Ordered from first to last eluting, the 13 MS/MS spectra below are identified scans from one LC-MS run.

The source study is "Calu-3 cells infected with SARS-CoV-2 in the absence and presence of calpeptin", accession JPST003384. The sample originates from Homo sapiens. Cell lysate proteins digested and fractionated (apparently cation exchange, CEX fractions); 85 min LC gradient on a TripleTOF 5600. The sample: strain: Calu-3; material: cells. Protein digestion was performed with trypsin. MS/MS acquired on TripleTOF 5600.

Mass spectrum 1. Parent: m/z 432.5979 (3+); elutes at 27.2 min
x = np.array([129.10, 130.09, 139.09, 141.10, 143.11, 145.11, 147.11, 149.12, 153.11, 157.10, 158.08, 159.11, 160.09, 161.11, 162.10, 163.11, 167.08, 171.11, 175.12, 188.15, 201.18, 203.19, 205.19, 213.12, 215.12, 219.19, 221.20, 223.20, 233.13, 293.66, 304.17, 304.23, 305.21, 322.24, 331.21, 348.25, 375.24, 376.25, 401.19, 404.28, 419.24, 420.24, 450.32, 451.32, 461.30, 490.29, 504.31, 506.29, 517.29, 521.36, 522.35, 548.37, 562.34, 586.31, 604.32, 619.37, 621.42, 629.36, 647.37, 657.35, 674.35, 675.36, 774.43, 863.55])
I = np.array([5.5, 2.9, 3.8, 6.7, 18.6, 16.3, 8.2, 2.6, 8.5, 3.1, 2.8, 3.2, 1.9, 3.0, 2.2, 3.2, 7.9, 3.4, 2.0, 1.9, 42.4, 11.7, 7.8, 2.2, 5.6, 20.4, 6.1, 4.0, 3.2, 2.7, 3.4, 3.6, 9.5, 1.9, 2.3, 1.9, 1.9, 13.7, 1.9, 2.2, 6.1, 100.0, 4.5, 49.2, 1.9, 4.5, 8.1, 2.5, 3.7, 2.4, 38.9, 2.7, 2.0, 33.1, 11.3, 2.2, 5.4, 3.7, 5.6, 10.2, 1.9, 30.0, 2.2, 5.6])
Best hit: [iTRAQ8plex]-DPSAVAK[iTRAQ8plex] (secure, 99%)
Matched intensity: 50%; Species: Homo sapiens; Observed mass: 1294.772 Da
Identified fragments: AV internal (171.11), cleaved tag (305.21), b1 (420.24), y1 (451.32), b2 (517.29), y2 (522.35), b3-H2O (586.31), b3 (604.32), y3 (621.42), b4-H2O (657.35), b4 (675.36), b5 (774.43)

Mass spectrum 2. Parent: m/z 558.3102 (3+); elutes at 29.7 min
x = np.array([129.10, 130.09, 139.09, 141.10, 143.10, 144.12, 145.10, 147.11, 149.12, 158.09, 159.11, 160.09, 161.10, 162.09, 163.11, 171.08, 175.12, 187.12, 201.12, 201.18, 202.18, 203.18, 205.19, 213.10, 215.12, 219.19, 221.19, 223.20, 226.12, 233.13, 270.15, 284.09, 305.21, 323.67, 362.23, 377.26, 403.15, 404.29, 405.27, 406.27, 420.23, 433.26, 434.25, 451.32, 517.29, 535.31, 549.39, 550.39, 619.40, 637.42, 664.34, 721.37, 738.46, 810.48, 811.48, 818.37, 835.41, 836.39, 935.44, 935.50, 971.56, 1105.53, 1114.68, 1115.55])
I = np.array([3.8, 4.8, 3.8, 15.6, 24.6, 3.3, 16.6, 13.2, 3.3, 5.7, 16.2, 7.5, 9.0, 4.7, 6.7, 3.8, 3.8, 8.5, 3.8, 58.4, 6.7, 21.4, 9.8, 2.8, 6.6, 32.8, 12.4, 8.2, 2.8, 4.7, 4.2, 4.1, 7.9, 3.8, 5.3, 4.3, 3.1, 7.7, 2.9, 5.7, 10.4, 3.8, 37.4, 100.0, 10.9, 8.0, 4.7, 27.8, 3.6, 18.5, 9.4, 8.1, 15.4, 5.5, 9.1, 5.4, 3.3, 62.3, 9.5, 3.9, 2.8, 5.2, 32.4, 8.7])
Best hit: [iTRAQ8plex]-ETEGDVTSVK[iTRAQ8plex] (secure, 99%)
Matched intensity: 42%; Species: Homo sapiens; Observed mass: 1671.909 Da
Identified fragments: VT internal (201.12), TEGD internal (403.15), a1 (406.27), b1 (434.25), y1 (451.32), b2-H2O (517.29), b2 (535.31), y2 (550.39), y3-H2O (619.40), y3 (637.42), b3 (664.34), b4 (721.37), y4 (738.46), b5-H2O (818.37), b5 (836.39), b8-H2O (1105.53)

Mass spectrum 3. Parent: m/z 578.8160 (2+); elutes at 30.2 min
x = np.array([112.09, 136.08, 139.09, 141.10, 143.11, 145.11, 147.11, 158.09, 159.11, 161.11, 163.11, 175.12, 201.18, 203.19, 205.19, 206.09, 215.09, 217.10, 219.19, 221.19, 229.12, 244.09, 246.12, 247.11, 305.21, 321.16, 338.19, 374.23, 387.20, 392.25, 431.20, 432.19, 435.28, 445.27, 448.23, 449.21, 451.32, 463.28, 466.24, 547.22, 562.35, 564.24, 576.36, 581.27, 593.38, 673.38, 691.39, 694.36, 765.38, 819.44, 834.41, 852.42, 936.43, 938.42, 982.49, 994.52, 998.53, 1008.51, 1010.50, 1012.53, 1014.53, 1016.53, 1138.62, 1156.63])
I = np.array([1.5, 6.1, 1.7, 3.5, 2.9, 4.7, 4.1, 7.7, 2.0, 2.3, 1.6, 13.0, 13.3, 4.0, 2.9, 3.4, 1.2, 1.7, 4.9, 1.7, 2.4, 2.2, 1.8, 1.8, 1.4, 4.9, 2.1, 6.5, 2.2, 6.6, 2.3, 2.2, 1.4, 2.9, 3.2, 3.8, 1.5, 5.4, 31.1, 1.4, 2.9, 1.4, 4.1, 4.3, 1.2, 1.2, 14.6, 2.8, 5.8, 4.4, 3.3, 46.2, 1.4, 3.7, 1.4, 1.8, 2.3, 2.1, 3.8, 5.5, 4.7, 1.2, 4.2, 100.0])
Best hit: [iTRAQ8plex]-SALDQYR (secure, 99%)
Matched intensity: 58%; Species: Homo sapiens; Observed mass: 1155.617 Da
Identified fragments: imm. R-NH3 (112.09), imm. Y (136.08), y1-NH3 (158.09), y1 (175.12), cleaved tag (305.21), y2-NH3 (321.16), y2 (338.19), b1 (392.25), a2 (435.28), b2-H2O (445.27), y3-H2O (448.23), y3-NH3 (449.21), b2 (463.28), y3 (466.24), y4-NH3 (564.24), b3 (576.36), y4 (581.27), b4-H2O (673.38), b4 (691.39), y5 (694.36), y6 (765.38), b5 (819.44), prec (1156.63)

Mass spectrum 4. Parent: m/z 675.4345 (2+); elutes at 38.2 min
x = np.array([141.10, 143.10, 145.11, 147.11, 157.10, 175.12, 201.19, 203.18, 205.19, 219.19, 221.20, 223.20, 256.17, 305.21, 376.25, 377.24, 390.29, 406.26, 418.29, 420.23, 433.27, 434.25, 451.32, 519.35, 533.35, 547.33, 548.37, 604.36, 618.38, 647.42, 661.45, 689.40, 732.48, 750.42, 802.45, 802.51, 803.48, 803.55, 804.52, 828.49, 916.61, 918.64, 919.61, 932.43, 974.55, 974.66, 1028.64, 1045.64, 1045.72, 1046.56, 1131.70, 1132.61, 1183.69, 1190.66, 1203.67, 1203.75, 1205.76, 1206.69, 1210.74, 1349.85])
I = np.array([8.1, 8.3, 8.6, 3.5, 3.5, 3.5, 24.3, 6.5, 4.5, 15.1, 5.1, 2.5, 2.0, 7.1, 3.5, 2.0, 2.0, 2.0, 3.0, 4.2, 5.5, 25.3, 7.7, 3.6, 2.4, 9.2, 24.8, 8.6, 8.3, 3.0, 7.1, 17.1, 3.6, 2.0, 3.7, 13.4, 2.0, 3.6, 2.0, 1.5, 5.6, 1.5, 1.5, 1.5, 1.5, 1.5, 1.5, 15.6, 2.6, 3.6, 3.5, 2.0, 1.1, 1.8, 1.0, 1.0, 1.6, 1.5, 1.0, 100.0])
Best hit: [iTRAQ8plex]-ELAALPK[iTRAQ8plex] (secure, 99%)
Matched intensity: 53%; Species: Homo sapiens; Observed mass: 1348.854 Da
Identified fragments: LAA internal (256.17), cleaved tag (305.21), a1 (406.26), b1 (434.25), y1 (451.32), a2 (519.35), b2 (547.33), y2 (548.37), b3 (618.38), y3 (661.45), b4 (689.40), y4 (732.48), y6 (916.61), prec (1349.85)

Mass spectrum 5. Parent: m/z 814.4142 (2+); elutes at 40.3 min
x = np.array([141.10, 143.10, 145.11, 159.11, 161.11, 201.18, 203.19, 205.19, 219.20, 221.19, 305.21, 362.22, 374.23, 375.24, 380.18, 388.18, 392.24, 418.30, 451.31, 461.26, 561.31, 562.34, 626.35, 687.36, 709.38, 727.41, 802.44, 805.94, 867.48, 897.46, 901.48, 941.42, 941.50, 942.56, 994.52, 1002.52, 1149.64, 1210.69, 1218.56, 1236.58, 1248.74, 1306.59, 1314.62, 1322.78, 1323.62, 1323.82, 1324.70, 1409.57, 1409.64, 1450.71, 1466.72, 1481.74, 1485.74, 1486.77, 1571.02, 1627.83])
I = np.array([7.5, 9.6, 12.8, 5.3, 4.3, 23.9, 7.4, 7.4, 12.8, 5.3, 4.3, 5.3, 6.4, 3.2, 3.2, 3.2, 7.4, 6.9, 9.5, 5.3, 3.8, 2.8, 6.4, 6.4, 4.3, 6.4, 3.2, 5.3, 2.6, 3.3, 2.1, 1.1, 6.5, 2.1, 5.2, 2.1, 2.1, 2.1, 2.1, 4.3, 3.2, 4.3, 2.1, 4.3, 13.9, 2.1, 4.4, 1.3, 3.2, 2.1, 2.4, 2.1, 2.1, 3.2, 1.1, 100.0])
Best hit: [iTRAQ8plex]-SSFTVDC[Methylthio]SK[iTRAQ8plex] (probable, 85%)
Matched intensity: 39%; Species: Homo sapiens; Observed mass: 1626.814 Da
Identified fragments: cleaved tag (305.21), b1 (392.24), b2-H2O (461.26), b3 (626.35), y3 (687.36), b4-H2O (709.38), b6 (941.50), y8-H2O (1218.56), y8 (1236.58), prec (1627.83)

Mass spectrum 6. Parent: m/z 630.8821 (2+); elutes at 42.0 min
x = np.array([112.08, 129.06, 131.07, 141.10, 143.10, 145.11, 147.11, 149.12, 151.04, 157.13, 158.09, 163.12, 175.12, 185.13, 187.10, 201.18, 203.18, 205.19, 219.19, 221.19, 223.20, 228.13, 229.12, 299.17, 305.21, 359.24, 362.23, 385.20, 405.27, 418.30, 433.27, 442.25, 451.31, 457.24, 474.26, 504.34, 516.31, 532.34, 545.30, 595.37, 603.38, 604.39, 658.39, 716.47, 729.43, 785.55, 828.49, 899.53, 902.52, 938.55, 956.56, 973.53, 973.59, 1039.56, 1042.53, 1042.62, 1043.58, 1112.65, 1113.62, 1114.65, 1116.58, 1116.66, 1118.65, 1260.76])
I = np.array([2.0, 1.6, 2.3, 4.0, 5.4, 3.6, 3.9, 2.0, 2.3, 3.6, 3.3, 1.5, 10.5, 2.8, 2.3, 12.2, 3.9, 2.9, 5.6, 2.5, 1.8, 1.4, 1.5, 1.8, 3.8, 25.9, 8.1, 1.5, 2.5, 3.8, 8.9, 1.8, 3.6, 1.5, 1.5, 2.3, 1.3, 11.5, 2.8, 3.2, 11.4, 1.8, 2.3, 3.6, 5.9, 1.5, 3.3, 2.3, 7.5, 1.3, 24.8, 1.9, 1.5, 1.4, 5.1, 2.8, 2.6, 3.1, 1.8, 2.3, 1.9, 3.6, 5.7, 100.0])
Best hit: [iTRAQ8plex]-GAVAIADAIR (secure, 99%)
Matched intensity: 58%; Species: Homo sapiens; Observed mass: 1259.750 Da
Identified fragments: imm. R-NH3 (112.08), y1 (175.12), cleaved tag (305.21), y3 (359.24), b1 (362.23), a2 (405.27), b2 (433.27), y4-NH3 (457.24), y4 (474.26), a3 (504.34), b3 (532.34), y5 (545.30), b4 (603.38), y6 (658.39), y7 (729.43), y8 (828.49), y9 (899.53), b7 (902.52), prec (1260.76)

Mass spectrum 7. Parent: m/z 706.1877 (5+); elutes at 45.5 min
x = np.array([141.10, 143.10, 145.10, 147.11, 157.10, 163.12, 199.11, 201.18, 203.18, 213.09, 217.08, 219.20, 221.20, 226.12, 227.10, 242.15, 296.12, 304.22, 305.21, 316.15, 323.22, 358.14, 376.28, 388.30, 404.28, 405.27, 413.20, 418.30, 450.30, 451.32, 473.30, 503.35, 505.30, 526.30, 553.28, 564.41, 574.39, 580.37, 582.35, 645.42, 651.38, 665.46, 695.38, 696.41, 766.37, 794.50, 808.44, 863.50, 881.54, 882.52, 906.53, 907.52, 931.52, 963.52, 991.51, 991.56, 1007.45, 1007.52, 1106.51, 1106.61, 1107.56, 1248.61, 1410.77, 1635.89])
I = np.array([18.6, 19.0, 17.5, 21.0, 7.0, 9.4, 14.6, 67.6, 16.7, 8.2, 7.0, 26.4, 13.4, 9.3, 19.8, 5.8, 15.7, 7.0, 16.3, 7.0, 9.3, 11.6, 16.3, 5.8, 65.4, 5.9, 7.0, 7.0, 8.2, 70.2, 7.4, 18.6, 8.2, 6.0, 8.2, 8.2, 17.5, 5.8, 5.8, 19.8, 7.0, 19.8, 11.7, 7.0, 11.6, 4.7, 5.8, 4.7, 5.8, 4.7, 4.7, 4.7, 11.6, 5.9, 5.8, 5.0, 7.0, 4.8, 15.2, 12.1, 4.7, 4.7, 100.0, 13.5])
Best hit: [iTRAQ8plex]-VVAAPQRPGTEPQPEMPDTVLQSETLK[iTRAQ8plex] (probable, 90%)
Matched intensity: 32%; Species: Homo sapiens; Observed mass: 3525.902 Da
Identified fragments: VAA internal (242.15), DTV internal (316.15), a1 (376.28), b1 (404.28), PDTV internal (413.20), y1 (451.32), b2 (503.35), y6++ (505.30), PDTVL internal (526.30), y2 (564.41), b3 (574.39), b9-NH3++ (582.35), b4 (645.42), y3 (665.46), y4 (794.50), y5 (881.54), b15++ (931.52)

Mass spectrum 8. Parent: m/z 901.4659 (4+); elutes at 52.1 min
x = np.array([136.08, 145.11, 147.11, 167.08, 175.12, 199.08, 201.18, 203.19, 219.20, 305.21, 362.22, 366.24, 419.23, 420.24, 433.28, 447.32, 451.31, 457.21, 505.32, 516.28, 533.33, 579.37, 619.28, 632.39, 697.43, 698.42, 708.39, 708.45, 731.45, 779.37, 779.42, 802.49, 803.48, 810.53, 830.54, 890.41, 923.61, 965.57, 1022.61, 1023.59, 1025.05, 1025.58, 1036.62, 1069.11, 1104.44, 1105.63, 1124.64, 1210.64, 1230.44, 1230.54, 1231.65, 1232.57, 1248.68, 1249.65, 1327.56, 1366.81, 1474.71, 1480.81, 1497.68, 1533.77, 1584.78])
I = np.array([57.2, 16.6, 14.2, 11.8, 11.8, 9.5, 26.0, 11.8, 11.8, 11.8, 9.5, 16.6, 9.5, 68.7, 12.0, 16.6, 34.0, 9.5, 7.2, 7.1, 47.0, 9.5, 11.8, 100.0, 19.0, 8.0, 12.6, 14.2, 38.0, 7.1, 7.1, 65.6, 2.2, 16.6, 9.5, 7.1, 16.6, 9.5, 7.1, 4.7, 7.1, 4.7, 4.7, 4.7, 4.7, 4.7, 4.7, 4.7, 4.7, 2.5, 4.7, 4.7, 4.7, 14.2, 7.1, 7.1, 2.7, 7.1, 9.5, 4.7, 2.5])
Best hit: [iTRAQ8plex]-DLVVAYGTTENSPVTFAHFPEDTVEQK[iTRAQ8plex] (probable, 90%)
Matched intensity: 54%; Species: Homo sapiens; Observed mass: 3601.834 Da
Identified fragments: imm. Y (136.08), cleaved tag (305.21), b1 (420.24), y1 (451.31), a2 (505.32), PVTFA internal (516.28), b2 (533.33), y2 (579.37), b3 (632.39), b4 (731.45), b5 (802.49), b6 (965.57), b8-H2O (1105.63), y8-H2O (1231.65), y8 (1249.65), y10 (1533.77)

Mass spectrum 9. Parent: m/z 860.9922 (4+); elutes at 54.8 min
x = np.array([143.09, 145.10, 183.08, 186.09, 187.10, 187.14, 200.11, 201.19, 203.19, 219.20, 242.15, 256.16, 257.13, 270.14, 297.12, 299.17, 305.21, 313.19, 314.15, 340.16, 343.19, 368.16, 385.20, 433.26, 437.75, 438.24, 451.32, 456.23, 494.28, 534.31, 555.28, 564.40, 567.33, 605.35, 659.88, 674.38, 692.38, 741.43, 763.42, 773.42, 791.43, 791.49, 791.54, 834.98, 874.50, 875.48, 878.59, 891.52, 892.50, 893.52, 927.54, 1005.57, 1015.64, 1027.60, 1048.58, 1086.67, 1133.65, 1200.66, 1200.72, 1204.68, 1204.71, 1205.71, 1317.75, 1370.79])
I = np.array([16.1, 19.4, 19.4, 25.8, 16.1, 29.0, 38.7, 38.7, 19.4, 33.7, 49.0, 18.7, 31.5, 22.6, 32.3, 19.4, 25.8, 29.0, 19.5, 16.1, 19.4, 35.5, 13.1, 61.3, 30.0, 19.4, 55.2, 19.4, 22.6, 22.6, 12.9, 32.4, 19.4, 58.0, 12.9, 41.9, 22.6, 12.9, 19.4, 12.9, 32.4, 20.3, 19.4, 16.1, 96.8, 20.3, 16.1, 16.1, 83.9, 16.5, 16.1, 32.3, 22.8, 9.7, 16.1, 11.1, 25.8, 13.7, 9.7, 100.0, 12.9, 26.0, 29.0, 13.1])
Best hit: [iTRAQ8plex]-QTASVTLQAIAAQNAAVQAVNAHSNILK[iTRAQ8plex] (secure, 99%)
Matched intensity: 47%; Species: Homo sapiens; Observed mass: 3439.940 Da
Identified fragments: AAV internal (242.15), AIA internal (256.16), cleaved tag (305.21), LQA internal (313.19), y1 (451.32), b2 (534.31), y2 (564.40), b3 (605.35), b4-H2O (674.38), b4 (692.38), y11-NH3++ (741.43), y4 (791.54), y13++ (834.98), b6-H2O (874.50), b6-NH3 (875.48), b6 (892.50), y15++ (927.54), y7 (1086.67), b8 (1133.65), y8 (1200.72), b9 (1204.68), b10 (1317.75), y10 (1370.79)

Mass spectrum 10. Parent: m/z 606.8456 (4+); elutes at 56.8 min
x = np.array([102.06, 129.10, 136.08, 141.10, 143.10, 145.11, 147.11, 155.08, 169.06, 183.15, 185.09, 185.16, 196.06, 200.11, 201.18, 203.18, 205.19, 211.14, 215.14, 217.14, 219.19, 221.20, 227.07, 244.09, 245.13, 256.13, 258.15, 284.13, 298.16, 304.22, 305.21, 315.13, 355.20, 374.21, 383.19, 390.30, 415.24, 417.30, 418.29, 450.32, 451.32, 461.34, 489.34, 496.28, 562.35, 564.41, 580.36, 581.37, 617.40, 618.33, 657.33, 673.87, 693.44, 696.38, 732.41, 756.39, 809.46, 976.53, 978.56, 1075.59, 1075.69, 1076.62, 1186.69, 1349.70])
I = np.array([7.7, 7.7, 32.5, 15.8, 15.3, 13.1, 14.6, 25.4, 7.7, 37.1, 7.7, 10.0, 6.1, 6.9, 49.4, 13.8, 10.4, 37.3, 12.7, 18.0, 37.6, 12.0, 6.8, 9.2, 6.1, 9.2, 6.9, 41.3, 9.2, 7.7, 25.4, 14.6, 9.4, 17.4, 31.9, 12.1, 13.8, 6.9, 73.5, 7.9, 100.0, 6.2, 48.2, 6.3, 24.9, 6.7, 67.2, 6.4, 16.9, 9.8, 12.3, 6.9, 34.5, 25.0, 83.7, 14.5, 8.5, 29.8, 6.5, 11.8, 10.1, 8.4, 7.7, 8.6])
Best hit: [iTRAQ8plex]-LAQDPFPLYPGEVLEK[iTRAQ8plex] (secure, 99%)
Matched intensity: 54%; Species: Homo sapiens; Observed mass: 2423.353 Da
Identified fragments: imm. Y (136.08), PG internal (155.08), PL internal (211.14), QD internal (244.09), PF internal (245.13), AQD internal (315.13), PGEV internal (383.19), a1 (390.30), b1 (418.29), y1 (451.32), a2 (461.34), b2 (489.34), y2-H2O (562.35), y2 (580.36), b3 (617.40), PFPLY internal (618.33), PLYPGE internal (657.33), y3 (693.44), b4 (732.41), b6 (976.53), y6 (978.56), b8 (1186.69)

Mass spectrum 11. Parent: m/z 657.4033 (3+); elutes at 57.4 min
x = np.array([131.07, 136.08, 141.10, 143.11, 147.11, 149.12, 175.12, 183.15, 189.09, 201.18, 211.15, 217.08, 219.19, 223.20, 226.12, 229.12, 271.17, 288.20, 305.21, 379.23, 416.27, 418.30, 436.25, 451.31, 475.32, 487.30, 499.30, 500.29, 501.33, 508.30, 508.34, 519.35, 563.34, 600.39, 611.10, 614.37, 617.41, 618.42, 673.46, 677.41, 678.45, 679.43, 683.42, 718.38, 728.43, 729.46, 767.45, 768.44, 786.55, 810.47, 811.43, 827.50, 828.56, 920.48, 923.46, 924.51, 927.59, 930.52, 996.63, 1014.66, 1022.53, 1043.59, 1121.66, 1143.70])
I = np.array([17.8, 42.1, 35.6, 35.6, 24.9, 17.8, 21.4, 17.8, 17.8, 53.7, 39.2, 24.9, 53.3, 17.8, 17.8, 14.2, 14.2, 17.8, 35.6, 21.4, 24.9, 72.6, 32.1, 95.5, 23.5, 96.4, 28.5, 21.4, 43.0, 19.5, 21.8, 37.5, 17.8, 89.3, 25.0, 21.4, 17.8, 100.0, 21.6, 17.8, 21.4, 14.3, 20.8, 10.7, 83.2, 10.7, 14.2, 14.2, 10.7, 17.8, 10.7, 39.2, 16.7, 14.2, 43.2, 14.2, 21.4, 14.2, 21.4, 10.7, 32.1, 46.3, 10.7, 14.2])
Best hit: [iTRAQ8plex]-ITVPLVSEVQIAQLR (secure, 99%)
Matched intensity: 42%; Species: Homo sapiens; Observed mass: 1969.188 Da
Identified fragments: y1 (175.12), y2-NH3 (271.17), y2 (288.20), cleaved tag (305.21), b1 (418.30), y4 (487.30), b2-H2O (501.33), b2 (519.35), y5 (600.39), b3 (618.42), y6 (728.43), y14-NH3++ (768.44), y7-NH3 (810.47), y7 (827.50), b5 (828.56), b7-H2O (996.63), b7 (1014.66), y9 (1043.59), b8 (1143.70)

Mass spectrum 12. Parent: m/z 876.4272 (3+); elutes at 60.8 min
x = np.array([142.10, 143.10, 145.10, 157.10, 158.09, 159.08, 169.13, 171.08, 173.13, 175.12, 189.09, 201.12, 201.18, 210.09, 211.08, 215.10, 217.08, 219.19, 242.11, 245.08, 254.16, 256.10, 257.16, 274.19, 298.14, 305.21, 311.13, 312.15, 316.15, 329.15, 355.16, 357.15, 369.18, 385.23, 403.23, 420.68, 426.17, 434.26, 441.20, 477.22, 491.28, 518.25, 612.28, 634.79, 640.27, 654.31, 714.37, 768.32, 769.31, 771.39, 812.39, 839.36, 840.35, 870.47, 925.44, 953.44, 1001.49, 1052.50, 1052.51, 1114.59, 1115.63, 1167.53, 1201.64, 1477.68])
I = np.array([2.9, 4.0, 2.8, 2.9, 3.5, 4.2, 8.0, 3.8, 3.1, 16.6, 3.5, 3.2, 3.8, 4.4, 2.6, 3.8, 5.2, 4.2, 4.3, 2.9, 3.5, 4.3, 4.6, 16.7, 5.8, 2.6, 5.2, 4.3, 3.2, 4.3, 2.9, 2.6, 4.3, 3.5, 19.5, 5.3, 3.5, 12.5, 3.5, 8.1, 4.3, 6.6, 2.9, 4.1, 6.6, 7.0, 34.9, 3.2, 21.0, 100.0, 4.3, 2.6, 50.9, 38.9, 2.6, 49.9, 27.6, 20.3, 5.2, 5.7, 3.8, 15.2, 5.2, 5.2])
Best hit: [iTRAQ8plex]-EGC[Methylthio]EAIVDTGTSLMVGPVDEVR (secure, 99%)
Matched intensity: 81%; Species: Homo sapiens; Observed mass: 2626.260 Da
Identified fragments: y1-NH3 (158.09), TG internal (159.08), TS-H2O internal (171.08), SL-CO internal (173.13), y1 (175.12), TS internal (189.09), SL internal (201.12), VD internal (215.10), DT internal (217.08), DE internal (245.08), y2-NH3 (257.16), y2 (274.19), VDT-H2O internal (298.14), PVD internal (312.15), VDT internal (316.15), GPVD internal (369.18), y3 (403.23), b1 (434.26), PVDE internal (441.20), b2 (491.28), y4 (518.25), a3 (612.28), b3 (640.27), y6 (714.37), b4 (769.31), y7 (771.39), b5 (840.35), y8 (870.47), a6 (925.44), b6 (953.44), y9 (1001.49), b7 (1052.50), y10 (1114.59), b8 (1167.53), y11 (1201.64)

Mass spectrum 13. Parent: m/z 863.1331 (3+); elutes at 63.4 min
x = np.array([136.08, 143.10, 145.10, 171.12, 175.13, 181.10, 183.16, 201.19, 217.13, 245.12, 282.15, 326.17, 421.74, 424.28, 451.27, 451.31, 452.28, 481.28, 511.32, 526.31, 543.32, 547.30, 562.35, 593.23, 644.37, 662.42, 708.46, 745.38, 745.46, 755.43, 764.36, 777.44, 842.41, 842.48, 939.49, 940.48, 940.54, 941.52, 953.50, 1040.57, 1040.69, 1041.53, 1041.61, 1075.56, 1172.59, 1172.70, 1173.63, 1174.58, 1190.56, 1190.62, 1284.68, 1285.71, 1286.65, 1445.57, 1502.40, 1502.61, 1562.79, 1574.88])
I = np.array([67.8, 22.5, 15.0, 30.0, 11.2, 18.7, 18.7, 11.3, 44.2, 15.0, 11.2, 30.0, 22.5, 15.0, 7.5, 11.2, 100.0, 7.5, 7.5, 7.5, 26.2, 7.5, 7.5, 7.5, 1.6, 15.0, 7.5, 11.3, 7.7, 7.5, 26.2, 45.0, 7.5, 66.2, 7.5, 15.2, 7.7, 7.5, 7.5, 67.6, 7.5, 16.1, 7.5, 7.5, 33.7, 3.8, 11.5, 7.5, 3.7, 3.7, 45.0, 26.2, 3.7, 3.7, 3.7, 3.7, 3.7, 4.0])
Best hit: [iTRAQ8plex]-FPLDYYSIPFPTPTTPLTGR (probable, 90%)
Matched intensity: 52%; Species: Homo sapiens; Observed mass: 2586.377 Da
Identified fragments: imm. Y (136.08), PLD internal (326.17), y8++ (421.74), a1 (424.28), b1 (452.28), y5 (543.32), y6 (644.37), b3 (662.42), b4 (777.44), y8 (842.48), y10 (1040.57), b7-H2O (1172.59), b7 (1190.62), y12 (1284.68)